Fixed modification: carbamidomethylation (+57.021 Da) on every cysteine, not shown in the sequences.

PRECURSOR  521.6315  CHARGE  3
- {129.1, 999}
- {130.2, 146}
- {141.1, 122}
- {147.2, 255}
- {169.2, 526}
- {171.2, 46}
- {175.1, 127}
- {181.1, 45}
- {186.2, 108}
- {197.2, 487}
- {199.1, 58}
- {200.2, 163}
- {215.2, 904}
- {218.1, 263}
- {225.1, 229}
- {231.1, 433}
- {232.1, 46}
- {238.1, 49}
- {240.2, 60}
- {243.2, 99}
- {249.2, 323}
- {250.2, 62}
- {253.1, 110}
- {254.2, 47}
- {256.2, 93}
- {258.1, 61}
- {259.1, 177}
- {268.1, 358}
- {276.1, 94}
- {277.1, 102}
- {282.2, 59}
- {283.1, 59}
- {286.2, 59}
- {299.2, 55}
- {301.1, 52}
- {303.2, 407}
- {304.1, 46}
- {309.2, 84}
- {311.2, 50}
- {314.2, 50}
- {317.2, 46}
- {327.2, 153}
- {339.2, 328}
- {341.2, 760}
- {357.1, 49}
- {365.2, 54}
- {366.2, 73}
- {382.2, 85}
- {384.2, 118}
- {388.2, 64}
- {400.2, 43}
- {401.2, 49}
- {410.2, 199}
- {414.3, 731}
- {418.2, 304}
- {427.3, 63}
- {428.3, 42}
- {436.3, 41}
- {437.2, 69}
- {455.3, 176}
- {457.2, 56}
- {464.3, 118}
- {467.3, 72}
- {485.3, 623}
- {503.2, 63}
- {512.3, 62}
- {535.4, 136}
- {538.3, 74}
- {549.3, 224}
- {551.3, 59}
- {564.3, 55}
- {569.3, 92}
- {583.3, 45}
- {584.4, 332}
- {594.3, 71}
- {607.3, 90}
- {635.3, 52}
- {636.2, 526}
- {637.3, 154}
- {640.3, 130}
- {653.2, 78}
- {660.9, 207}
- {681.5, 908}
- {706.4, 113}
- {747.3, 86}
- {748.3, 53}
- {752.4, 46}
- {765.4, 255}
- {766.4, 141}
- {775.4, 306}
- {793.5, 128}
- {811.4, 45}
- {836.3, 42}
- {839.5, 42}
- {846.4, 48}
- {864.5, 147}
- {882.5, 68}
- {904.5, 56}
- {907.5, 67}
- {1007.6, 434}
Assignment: ELGGAKPASAPVAPVAK
Match probability: 0.99
Modifications: none
Error: -6.5 ppm
Explained intensity: 49%
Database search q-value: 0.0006
Organism: Prymnesium parvum
Observed mass: 1561.873 Da
Fragment annotation: y1 +K at 147.2 | y2 +A at 218.1 | y3 +V at 317.2 | y4 +P at 414.3 | y5 +A at 485.3 | y6 +V at 584.4 | y7 +P at 681.5 | y7++ at 341.2 | y8 +A at 752.4 | y9 +S at 839.5 | y11 +PA at 1007.6 | y15++ at 660.9 | b2 +EL at 243.2 | b7++ at 327.2 | b9 +AS at 811.4 | b10 +A at 882.5 | y1-H2O at 129.1 | y2-H2O at 200.2 | y3-H2O at 299.2 | y5-H2O at 467.3 | b2-H2O at 225.1 | b3-H2O at 282.2 | b4-H2O at 339.2 | b5-H2O at 410.2 | b6-H2O at 538.3 | b8-H2O at 706.4 | b9-H2O at 793.5 | b10-H2O at 864.5 | a2 at 215.2

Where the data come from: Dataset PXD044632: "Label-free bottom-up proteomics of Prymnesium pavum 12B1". Origin (species): Prymnesium parvum. Recorded for this sample: strain: 12B1; material: lyophilized cell pellet; extract: tryptic peptides (urea/SDS lysate). Protein digestion was performed with trypsin. Fragmentation: HCD; instrument: Orbitrap Fusion. Fragment m/z values are accurate only to about 0.5.